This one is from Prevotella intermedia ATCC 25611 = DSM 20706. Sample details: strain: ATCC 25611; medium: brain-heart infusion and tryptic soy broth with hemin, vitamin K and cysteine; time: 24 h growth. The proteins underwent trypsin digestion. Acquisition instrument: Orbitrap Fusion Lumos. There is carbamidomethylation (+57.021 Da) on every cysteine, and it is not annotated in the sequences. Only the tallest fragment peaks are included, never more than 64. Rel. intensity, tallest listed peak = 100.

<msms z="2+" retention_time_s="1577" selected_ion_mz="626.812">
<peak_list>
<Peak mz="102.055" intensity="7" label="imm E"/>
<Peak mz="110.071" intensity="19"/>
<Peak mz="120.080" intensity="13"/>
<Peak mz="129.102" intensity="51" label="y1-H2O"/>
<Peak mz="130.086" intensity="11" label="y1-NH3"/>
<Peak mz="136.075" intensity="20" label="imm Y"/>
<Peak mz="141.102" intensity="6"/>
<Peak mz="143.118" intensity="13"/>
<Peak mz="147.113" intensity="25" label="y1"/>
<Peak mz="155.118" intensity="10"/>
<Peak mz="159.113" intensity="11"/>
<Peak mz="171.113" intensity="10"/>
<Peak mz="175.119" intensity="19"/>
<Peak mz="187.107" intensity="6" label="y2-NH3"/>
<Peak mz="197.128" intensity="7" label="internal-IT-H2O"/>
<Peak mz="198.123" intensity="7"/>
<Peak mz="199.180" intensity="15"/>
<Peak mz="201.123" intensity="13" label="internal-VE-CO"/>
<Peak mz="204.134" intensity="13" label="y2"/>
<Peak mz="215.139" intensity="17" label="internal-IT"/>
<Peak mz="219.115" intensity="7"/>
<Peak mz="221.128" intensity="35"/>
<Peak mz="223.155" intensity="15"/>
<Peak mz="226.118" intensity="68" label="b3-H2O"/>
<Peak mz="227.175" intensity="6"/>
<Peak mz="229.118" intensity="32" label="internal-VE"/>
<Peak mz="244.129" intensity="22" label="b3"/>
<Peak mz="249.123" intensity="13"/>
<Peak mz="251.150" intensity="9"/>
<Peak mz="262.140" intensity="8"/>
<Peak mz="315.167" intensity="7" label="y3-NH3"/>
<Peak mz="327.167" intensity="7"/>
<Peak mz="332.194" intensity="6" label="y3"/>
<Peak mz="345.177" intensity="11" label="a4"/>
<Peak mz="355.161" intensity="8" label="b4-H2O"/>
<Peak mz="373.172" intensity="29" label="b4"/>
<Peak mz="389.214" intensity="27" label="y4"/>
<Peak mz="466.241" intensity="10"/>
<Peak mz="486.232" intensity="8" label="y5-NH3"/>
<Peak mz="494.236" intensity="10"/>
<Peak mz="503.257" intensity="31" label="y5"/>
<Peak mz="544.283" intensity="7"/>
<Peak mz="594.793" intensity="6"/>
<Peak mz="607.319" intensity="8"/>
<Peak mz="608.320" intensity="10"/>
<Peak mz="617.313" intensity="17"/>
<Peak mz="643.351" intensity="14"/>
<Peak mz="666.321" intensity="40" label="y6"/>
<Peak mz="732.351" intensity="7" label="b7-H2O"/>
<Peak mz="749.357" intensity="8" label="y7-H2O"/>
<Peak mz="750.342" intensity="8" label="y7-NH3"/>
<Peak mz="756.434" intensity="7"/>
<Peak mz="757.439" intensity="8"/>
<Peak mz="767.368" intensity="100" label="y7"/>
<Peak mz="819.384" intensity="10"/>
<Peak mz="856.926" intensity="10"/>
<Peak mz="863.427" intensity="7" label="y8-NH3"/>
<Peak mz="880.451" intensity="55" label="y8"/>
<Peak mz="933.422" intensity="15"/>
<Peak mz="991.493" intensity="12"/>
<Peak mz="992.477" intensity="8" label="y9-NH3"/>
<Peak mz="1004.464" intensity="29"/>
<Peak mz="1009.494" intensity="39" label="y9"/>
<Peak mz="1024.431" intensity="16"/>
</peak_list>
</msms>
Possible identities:
- GSVEITYNGQGK (confidence 99%)
Formula: C53H85N15O20 | Intensity explained: 63% | Cleavages seen: 9 of 11 | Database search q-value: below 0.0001 | Order not fixed by the main ion series: G1-V3